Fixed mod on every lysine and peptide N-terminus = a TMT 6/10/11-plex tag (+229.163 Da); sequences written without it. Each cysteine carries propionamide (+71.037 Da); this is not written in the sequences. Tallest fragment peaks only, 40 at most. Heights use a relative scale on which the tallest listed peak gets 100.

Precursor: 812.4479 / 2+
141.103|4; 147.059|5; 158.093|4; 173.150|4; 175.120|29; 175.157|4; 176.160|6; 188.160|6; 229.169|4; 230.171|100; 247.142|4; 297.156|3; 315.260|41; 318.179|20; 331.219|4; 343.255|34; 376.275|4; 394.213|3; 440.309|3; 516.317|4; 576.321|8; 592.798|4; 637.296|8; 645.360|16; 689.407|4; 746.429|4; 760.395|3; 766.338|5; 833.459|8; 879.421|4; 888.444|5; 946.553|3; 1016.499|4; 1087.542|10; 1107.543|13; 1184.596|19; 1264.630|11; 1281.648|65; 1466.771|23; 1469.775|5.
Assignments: 158.09 [y1-NH3], 175.12 [y1], 230.17 [cleaved tag], 297.16 [internal PAQ], 315.26 [a1], 343.26 [b1], 394.21 [internal PPAQ], 440.31 [b2], 516.32 [y4], 592.80 [y10(2+)], 637.30 [internal PPAQQD], 645.36 [y5], 888.44 [y7], 1016.50 [y8], 1087.54 [y9], 1184.60 [y10], 1264.63 [y11-NH3], 1281.65 [y11]
Best hit: LPPAQQDEIIDR (99%)
PTMs: only the fixed ones
Monoisotopic mass: 1622.8831 Da
Share of listed intensity explained: 72%
Bond coverage: 8 of 11
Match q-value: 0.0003
Protein: Uncharacterized protein C1orf198 homolog (Q8C3W1)
Protein's organism: Mus musculus

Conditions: Derived from Mus musculus. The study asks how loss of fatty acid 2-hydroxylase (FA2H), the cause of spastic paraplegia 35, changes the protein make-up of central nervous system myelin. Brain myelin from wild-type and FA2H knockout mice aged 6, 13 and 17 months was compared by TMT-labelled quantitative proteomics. Recorded for this sample: material: brain myelin; mixed conditions: wild type and FA2H knockout at 6, 13 and 17 months. The peptides come from proteins digested with trypsin. The peptides were measured on LTQ Orbitrap Velos. Peaks come from MaxQuant's processed lists, in which most multiply charged fragments are given as 1+.